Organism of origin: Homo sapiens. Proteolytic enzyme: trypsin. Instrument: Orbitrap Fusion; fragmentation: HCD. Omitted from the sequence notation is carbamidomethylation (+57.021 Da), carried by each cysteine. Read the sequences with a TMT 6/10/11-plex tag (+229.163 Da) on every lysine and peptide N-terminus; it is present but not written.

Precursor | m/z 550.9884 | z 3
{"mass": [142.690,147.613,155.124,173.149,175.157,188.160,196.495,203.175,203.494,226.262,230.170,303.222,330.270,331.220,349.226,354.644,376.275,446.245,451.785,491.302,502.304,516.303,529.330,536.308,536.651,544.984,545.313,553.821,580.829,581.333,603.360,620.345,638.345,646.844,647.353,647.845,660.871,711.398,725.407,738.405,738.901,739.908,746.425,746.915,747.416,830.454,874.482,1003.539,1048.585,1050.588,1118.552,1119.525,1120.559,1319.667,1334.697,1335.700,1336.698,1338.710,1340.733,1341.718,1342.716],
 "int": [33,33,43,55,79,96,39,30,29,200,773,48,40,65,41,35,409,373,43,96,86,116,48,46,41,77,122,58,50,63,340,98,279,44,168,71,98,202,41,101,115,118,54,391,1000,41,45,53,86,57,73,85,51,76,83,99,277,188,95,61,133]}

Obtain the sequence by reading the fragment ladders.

The 3+ precursor ion, m/z 550.9884, has neutral mass 1649.943 Da.

y series read C-terminus first; origin at water plus a proton (19.018):
y1 376.275: +357.257 = K(+229.16)
y2 491.302: +115.027 = D
y3 620.345: +129.043 = E
Subtract the last y ion from the whole peptide (MH+): 1030.61 = an open gap

b series, N-terminal end first, starting from the mass of a proton (1.007):
b1 331.220: +330.213 = T with the terminal +229.16
b2 446.245: +115.025 = D
b3 545.313: +99.068 = V

b 545.313 plus y 620.345 differs from the neutral mass plus two protons by 486.30 = a gap that fits E + K(+229.16) (order open)

The steps fix TDV<gap 486.30>EDK, where a mass stands for residues that they leave open.

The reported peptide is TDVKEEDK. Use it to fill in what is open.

The gap of 486.30 is K(tmt)E, calculated 486.300.
Peptide mass: 1649.944 Da (calculated).

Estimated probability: 0.99
Fragment matches: 376.275 y1; 491.302 y2; 620.345 y3; 553.821 y5^2+; 603.360 y6^2+; 660.871 y7^2+; 331.220 b1; 446.245 b2; 545.313 b3; 451.785 b4^2+; 580.829 b6^2+; 638.345 b7^2+; 303.222 a1; 544.984 precursor-18^3+; 230.170 intact tag; 581.333 b6^2+ M+1